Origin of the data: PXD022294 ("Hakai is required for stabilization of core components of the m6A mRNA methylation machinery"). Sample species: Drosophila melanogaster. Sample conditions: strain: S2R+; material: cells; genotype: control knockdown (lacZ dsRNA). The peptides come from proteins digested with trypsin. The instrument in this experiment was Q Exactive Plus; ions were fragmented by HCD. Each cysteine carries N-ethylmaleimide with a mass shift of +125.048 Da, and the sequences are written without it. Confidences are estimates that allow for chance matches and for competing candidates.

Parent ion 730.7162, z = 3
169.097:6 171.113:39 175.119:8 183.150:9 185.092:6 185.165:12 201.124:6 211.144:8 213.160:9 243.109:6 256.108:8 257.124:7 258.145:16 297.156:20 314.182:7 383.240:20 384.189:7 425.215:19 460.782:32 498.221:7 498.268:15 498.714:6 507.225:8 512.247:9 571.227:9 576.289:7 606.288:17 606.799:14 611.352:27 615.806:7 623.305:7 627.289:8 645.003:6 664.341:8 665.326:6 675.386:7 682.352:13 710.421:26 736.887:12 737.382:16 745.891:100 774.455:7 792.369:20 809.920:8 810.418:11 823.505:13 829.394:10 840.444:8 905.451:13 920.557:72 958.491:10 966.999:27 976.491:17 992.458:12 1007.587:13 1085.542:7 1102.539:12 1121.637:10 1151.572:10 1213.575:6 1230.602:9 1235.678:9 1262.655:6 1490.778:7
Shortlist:
- GLSPAQQW[Oxidation]ANNSPLVLDHVK | 75%
- another sequence or form | 25%
Observed mass: 2189.127 Da
Fragment matches:
int. PA	169.097
b2	171.113
int. PL-CO	183.150
int. SP	185.092
int. LV-CO	185.165
int. LS	201.124
int. PL	211.144
int. LV	213.160
int. QQ	257.124
b3	258.145
int. PAQ	297.156
y3	383.240
int. SPAQ	384.189
int. PAQQ	425.215
y8 2+	460.782
y4	498.268
y5	611.352
int. PAQQW[Oxidation]	627.289
y17 3+	645.003
b7-H2O	664.341
b7-NH3	665.326
int. PLVLDH	675.386
b7	682.352
y6	710.421
y13-H2O 2+	745.891
y14-H2O 2+	809.920
y14-NH3 2+	810.418
y7	823.505
y8	920.557
y17-NH3 2+	958.491
y17 2+	966.999
y9	1007.587
y10	1121.637
y11	1235.678
y13-H2O	1490.778